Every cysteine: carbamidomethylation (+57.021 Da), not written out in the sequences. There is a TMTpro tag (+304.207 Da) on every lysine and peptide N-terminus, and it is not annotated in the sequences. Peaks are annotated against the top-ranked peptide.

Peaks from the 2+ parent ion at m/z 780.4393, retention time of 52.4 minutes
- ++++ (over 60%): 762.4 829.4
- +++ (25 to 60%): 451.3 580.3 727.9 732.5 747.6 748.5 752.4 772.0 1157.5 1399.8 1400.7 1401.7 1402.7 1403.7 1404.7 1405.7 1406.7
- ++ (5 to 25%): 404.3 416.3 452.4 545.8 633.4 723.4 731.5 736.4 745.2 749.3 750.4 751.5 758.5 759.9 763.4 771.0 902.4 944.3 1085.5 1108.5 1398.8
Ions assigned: 1085.5 (y10)
Peptide: GLSNPAEVEALR, 60% / none of these, 40%
Measured neutral mass: 1558.864 Da

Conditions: Sampled organism(s): Homo sapiens. Sample details: material: retina (macular punch inferior to fovea); mixed in multiplex: post-mortem interval 12 h and 18 h, 7 donors; fraction: high pH fraction 20% acetonitrile. Peptides were generated by digestion with trypsin. The spectra come from Orbitrap Eclipse, and fragmentation was by CID. Fragment m/z values are accurate only to about 0.5.